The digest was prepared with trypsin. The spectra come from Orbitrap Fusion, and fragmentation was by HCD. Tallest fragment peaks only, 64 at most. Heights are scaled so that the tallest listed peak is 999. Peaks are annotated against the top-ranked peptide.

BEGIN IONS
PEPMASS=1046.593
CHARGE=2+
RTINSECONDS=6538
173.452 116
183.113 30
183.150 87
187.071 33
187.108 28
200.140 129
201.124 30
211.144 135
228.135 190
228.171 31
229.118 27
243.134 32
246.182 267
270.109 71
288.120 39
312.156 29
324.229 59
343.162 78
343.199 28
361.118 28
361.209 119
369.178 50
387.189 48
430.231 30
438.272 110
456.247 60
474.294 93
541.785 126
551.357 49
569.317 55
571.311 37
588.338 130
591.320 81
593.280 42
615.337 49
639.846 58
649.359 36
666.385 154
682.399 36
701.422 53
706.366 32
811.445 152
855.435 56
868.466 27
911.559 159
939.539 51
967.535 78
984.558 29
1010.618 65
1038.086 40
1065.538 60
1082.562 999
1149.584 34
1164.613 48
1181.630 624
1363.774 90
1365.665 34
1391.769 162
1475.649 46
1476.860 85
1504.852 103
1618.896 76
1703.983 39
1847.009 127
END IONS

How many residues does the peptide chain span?
A total of 19 residues.

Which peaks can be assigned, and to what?
183.150  int. PL-CO
187.071  int. EG
200.140  a2
201.124  int. LD-CO
211.144  int. PL
228.135  b2
228.171  y2-H2O
229.118  int. LD
243.134  int. IE
246.182  y2
312.156  int. DVP
324.229  int. PLL
343.162  int. NLD
343.199  y3-H2O
361.209  y3
438.272  int. PLLN
456.247  int. LNLD
474.294  y4
541.785  b10(2+)
551.357  int. PLLNL
569.317  b5
571.311  y5-NH3
588.338  y5
591.320  b11(2+)
639.846  b12(2+)
666.385  int. PLLNLD
682.399  b6
701.422  y6
811.445  b7
868.466  b8
911.559  y8
939.539  a9
967.535  b9
1038.086  prec-NH3(2+)
1065.538  b10-NH3
1082.562  b10
1164.613  b11-NH3
1181.630  b11
1363.774  a13
1391.769  b13
1476.860  a14
1504.852  b14
1618.896  b15
1847.009  b17

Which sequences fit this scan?
- NIANRIEGVDVPLLNLDVK [almost certain, 99%]